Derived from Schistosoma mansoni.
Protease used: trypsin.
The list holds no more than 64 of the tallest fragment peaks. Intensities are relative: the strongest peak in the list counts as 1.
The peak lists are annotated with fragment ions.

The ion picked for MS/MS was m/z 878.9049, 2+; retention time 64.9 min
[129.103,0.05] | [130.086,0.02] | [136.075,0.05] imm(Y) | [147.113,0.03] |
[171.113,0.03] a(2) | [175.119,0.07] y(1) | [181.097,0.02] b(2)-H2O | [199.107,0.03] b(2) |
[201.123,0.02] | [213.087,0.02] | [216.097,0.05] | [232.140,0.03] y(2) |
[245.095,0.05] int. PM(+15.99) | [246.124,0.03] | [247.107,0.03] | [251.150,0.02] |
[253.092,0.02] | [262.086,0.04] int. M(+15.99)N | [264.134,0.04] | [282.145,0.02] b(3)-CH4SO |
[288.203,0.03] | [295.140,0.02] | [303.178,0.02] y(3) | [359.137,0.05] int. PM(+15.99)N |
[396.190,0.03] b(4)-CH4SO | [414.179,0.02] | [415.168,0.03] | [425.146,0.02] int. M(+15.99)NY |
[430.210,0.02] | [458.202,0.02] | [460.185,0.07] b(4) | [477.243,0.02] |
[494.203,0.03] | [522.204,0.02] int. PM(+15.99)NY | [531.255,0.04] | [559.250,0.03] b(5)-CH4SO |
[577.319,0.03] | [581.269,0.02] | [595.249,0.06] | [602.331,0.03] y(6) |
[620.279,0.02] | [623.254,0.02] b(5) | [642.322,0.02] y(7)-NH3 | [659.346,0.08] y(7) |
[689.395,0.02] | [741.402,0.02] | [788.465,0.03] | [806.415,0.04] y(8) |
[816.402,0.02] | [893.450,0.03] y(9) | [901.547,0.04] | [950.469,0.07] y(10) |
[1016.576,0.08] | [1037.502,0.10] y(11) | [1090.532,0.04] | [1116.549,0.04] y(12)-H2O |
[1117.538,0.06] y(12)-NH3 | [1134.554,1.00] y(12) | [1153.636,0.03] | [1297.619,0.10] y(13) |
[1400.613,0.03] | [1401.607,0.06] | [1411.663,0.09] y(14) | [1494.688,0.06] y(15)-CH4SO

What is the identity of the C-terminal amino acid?
R (arginine).

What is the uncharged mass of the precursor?
The expression (m/z − 1.00728) × 2 evaluates to 1755.795 Da.

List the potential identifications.
* TPM(+15.99)NYPSGSFGPTTAGR (0.99)

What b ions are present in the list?
b2, b4 and b5.

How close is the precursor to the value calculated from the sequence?
Computed m/z 878.9016, giving +3.8 ppm error.